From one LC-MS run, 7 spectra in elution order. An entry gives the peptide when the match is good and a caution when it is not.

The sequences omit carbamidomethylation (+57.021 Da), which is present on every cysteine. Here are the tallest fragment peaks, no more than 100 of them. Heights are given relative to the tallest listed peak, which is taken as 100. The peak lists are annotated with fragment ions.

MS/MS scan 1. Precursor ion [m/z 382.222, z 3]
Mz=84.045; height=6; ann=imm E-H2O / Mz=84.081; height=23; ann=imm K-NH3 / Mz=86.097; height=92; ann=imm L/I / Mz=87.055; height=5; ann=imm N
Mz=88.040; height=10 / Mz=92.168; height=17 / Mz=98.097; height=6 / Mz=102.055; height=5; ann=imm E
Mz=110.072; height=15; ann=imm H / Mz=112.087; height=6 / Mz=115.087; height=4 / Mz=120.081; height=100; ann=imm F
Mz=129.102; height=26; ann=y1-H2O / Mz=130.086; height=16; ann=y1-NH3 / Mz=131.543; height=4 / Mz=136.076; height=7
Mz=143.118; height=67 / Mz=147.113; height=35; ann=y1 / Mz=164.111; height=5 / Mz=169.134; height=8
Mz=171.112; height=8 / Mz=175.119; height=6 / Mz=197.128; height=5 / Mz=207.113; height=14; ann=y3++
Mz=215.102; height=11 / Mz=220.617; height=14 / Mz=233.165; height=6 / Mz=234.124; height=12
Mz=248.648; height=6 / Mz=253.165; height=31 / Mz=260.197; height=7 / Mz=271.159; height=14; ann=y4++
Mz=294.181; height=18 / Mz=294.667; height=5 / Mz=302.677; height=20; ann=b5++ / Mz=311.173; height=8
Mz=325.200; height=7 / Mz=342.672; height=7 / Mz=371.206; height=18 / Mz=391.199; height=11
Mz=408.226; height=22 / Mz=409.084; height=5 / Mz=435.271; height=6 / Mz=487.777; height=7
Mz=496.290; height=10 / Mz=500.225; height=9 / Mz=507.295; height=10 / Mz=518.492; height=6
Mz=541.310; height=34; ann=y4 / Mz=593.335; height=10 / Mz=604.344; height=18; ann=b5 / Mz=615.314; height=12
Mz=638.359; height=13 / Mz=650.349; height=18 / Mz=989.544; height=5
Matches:
- TNFLKKHEK: leaning

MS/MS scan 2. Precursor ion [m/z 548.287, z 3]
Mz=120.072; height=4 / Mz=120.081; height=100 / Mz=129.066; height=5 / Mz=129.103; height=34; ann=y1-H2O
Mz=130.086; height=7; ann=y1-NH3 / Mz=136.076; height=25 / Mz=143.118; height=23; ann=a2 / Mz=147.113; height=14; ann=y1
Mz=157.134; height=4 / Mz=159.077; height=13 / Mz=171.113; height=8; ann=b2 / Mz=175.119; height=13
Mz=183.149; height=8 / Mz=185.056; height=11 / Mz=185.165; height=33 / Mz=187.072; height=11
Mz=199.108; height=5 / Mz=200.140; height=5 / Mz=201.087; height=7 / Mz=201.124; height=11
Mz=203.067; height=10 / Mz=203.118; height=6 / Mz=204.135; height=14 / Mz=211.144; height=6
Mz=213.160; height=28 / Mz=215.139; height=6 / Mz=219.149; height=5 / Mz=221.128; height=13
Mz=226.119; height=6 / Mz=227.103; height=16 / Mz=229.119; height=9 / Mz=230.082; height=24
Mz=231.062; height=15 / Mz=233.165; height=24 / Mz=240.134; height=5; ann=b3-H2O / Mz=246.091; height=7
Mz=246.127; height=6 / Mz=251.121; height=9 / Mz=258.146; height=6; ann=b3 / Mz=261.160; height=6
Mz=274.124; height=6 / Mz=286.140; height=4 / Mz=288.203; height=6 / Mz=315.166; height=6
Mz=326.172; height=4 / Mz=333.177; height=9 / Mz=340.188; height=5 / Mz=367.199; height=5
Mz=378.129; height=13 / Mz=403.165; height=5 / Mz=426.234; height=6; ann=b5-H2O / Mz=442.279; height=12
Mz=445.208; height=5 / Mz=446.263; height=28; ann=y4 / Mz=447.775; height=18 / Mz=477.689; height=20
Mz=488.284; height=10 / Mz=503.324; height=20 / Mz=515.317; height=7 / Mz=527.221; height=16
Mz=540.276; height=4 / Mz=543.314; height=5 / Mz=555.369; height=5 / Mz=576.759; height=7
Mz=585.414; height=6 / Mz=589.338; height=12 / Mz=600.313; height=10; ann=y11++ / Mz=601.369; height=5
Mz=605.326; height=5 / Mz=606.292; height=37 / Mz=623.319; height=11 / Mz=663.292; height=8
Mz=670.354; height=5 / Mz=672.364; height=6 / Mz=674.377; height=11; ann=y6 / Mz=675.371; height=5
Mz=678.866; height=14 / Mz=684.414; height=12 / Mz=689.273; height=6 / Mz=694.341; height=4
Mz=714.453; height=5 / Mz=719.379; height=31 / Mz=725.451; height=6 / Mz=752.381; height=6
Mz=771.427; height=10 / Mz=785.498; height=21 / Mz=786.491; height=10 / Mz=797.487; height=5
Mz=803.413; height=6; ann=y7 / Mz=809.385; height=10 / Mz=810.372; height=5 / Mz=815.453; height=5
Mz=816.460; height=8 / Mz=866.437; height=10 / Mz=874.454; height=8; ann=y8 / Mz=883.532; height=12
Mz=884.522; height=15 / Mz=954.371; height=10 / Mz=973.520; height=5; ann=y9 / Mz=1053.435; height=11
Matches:
- GLSSVPEVAEVEPTTK: fairly confident
Molecular formula: C71H119N17O27
Theoretical neutral mass: 1641.8461 Da
Intensity explained: 15%
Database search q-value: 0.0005
Protein: Microtubule-associated protein 2 (Map2, P20357)
Location: 1020-1035
Further peaks fit a co-eluting peptide: DDFLCLEGK/2 at m/z 548.75, with y2 204.135, b2 231.062, y3 333.177, b3 378.129, y5 606.292, y6 719.379

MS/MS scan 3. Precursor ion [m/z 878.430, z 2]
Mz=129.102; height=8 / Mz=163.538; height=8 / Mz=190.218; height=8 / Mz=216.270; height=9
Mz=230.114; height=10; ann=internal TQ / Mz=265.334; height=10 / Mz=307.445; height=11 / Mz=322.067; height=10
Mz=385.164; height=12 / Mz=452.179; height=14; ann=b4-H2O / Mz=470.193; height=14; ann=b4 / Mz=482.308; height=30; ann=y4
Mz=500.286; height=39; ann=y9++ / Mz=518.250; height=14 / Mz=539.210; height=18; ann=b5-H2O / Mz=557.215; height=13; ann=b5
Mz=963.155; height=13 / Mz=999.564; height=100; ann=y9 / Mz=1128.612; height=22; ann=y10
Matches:
- [-17.0265]-QETQSAEPPPPEPPRI: fairly confident
Molecular formula: C77H118N20O27
Theoretical neutral mass: 1754.8475 Da
Intensity explained: 71%
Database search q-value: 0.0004
Protein: CD99 antigen-like protein 2 (Cd99l2, Q8BIF0)
Location: 222-237

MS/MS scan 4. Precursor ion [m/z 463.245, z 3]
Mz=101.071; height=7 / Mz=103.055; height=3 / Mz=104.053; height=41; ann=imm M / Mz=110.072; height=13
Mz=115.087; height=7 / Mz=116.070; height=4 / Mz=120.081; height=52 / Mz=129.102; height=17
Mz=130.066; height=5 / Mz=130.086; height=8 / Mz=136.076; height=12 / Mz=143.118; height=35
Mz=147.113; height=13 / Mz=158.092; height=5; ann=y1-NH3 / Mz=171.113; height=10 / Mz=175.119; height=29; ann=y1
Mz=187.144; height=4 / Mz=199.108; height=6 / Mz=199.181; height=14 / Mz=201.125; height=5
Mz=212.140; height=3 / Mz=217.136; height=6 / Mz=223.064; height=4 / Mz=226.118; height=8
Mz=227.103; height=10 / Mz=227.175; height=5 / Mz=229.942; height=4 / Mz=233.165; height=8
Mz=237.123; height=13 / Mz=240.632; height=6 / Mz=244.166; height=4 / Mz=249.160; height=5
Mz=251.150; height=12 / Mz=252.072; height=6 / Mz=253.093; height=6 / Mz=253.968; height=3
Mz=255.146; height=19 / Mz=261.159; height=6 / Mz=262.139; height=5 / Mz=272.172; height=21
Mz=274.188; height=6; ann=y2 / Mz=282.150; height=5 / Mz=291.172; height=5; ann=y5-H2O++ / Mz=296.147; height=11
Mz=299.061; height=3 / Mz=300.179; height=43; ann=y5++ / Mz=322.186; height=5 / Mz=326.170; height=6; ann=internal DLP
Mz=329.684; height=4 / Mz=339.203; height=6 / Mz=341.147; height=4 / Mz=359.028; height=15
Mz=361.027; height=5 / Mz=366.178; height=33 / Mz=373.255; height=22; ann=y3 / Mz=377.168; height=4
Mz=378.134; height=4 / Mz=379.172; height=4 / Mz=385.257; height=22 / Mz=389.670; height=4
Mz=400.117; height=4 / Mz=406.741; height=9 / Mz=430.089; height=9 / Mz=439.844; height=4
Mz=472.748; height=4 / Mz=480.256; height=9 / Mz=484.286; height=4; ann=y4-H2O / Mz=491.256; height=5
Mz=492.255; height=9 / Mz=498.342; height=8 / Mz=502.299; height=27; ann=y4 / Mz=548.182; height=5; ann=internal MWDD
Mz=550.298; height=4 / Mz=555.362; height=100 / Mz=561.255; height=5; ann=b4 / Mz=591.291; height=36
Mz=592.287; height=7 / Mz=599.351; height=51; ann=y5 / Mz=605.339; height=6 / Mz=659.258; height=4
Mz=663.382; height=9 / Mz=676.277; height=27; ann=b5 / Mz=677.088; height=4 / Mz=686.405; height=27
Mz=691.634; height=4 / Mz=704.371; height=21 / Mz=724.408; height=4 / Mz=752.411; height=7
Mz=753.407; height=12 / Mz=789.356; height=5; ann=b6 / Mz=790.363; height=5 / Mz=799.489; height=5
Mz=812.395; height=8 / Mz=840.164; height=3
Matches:
- KMWDDLPEVVR: confident
Molecular formula: C62H98N16O18S
Theoretical neutral mass: 1386.6966 Da
Intensity explained: 25%
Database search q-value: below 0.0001
Protein: D-beta-hydroxybutyrate dehydrogenase, mitochondrial (Bdh1, Q80XN0)
Location: 259-269
Further peaks fit a co-eluting peptide: LHDPQLMGIIPR/3 at m/z 463.93, with b2 251.150, y2 272.172, b3 366.178, y3 385.257, y4 498.342, y5 555.362, b5 591.291, y6 686.405, b6 704.371, y7 799.489

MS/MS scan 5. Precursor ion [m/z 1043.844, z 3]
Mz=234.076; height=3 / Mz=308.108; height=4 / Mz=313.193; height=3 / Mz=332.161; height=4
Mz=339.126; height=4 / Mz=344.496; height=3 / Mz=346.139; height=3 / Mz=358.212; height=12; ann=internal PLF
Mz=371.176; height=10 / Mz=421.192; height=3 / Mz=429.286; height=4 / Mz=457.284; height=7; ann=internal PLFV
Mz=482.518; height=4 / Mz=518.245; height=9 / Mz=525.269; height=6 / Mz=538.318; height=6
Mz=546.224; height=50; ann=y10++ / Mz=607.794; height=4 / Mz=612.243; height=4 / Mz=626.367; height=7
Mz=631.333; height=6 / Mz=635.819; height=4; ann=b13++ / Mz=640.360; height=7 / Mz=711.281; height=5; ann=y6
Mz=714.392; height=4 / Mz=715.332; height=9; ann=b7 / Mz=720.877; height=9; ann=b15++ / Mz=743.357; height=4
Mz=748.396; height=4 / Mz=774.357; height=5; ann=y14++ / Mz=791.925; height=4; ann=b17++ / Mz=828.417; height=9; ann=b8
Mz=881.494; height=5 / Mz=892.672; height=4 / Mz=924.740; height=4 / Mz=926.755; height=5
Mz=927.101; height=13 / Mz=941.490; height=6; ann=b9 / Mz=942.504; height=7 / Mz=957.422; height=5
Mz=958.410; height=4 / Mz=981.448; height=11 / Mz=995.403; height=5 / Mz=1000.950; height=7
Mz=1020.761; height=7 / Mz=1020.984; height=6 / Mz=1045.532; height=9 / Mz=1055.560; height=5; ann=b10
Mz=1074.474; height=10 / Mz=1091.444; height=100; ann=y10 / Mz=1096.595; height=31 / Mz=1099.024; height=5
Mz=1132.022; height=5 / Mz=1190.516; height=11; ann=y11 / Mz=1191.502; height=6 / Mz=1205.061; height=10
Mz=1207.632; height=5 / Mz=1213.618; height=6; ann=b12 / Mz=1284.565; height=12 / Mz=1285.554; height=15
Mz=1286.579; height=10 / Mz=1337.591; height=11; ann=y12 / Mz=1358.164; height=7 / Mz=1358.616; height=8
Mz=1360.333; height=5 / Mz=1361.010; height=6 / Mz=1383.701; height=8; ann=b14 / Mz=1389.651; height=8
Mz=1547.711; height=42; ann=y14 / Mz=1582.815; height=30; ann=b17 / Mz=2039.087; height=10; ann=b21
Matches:
- ARDETAALLNSAGLGAAPLFVPPADCSSSDR: fairly confident
Molecular formula: C132H213N39O47S
Theoretical neutral mass: 3128.5197 Da
Intensity explained: 50%
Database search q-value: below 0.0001
Protein: Immunity-related GTPase family Q protein (Irgq, Q8VIM9)
Location: 127-157

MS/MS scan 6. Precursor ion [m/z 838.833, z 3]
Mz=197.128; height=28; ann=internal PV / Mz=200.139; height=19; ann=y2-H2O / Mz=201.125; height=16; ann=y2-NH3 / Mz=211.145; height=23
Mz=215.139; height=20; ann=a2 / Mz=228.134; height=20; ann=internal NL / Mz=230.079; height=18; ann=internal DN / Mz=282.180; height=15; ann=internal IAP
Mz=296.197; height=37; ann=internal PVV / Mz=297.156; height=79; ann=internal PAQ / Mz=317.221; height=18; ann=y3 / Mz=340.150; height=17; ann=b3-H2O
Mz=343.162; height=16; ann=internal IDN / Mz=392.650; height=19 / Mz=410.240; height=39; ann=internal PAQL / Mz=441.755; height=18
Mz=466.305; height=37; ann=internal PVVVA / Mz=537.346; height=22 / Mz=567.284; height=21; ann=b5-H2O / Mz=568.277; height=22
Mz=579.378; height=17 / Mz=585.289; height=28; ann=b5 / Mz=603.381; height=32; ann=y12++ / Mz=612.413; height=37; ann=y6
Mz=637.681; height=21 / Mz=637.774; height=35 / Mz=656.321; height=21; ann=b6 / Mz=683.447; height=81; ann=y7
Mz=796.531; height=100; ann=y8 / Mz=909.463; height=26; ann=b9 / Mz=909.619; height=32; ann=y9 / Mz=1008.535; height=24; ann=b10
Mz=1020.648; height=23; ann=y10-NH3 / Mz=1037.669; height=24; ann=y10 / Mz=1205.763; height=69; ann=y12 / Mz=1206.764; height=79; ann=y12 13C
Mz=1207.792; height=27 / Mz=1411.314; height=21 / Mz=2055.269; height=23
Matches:
- EIDNLAGPVVLSTPAQLIAPVVVAK: fairly confident
Molecular formula: C115H196N28O34
Theoretical neutral mass: 2513.4469 Da
Intensity explained: 80%
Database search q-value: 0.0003
Protein: Neurobeachin (Nbea, Q9EPN1)
Location: 2134-2158

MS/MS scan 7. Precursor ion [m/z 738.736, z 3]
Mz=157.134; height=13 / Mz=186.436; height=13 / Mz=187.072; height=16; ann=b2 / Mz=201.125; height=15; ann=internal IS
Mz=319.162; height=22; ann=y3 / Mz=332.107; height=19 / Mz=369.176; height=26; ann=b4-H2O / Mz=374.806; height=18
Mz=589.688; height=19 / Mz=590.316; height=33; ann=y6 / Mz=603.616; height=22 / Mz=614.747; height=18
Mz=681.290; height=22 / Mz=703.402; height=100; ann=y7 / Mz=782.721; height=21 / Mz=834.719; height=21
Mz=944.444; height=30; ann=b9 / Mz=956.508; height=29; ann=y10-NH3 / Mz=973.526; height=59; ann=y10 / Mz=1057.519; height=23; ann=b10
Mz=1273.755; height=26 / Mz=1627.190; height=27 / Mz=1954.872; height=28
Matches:
- EGISINCGLLALGNVISALGDK: fairly confident
Molecular formula: C95H164N26O32S
Theoretical neutral mass: 2213.1726 Da
Intensity explained: 57%
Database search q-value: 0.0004
Protein: Kinesin-like protein KIF21A (Kif21a, Q9QXL2)
Location: 293-314

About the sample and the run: This sample is of Mus musculus origin. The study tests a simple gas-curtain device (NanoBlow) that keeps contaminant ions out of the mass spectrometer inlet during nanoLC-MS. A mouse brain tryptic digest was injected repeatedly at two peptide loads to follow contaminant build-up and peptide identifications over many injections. Recorded for this sample: material: brain tryptic digest; dose: 100 ng peptide injected. Proteins were cut into peptides with trypsin. Acquired on Q Exactive with HCD.